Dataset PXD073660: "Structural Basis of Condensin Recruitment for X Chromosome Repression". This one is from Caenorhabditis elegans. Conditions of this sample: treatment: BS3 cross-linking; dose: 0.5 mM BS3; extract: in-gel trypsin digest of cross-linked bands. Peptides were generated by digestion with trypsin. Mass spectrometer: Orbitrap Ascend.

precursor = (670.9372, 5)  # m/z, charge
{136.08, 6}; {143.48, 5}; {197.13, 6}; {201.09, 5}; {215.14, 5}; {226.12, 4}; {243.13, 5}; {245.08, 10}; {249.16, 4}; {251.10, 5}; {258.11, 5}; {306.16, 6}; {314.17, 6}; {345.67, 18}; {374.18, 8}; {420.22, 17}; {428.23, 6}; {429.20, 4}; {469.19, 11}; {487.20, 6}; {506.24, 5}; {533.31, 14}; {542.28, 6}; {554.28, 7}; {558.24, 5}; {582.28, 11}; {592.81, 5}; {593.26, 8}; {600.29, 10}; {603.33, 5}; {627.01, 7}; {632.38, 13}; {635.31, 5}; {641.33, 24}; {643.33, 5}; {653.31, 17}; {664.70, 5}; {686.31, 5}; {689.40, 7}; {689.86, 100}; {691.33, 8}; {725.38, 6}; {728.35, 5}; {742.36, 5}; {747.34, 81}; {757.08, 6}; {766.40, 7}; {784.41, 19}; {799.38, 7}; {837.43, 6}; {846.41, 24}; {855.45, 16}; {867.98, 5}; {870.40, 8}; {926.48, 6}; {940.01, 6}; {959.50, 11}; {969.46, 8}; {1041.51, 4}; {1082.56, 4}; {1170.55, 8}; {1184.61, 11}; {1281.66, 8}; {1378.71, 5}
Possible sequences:
1. ELEDIALAADEVAELMTSAPPPQLVGPSAEMR 99%
Modifications: none
Theoretical neutral mass: 3349.6422 Da
Matched intensity: 77%
Bond coverage: 18 of 31
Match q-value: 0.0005
From protein: Condensin complex subunit dpy-26 (dpy-26, G5EGE9)
Residues: 710-741
Species: Caenorhabditis elegans
Precursor neutral mass: 3349.650 Da
Fragment matches: 201.09 int AE; 215.14 a2; 226.12 int PQ; 243.13 b2; 245.08 int ED; 258.11 int AAD; 306.16 y2; 314.17 int AEL; 345.67 y6^2+; 374.18 y7^2+; 420.22 int PPPQ; 429.20 int EDIA; 469.19 b4-H2O; 487.20 b4; 506.24 y4; 533.31 int PPPQL; 582.28 b5-H2O; 592.81 y11^2+; 600.29 b5; 632.38 int PPPQLV; 641.33 y12^2+; 653.31 b6-H2O; 689.86 y13^2+; 725.38 y14^2+; 747.34 y7; 766.40 b7-H2O; 784.41 b7; 837.43 b8-H2O; 846.41 y8; 855.45 b8; 926.48 b9; 959.50 y9; 1041.51 b10; 1170.55 b11; 1184.61 y11; 1281.66 y12; 1378.71 y13